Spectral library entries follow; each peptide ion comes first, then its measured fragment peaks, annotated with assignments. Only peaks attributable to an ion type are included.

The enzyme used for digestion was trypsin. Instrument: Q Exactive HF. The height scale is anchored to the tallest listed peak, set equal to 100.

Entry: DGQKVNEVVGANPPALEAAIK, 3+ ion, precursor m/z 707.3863
(129.103, 87) y1-H2O|(130.086, 21) y1-NH3|(145.061, 16) a2|(147.112, 31) y1|(173.055, 43) b2
(228.133, 13) VGA internal|(266.149, 28) PPA internal|(301.114, 37) b3|(379.234, 22) PPAL internal|(455.273, 22) y9++
(508.275, 26) PPALE internal|(510.263, 15) b5-H2O|(528.279, 28) b5|(553.296, 29) PALEAA internal|(715.431, 22) y7
(771.364, 77) b7|(812.489, 59) y8|(870.429, 53) b8|(909.537, 100) y9|(1574.861, 14) y16-H2O
Chance of being right: 99%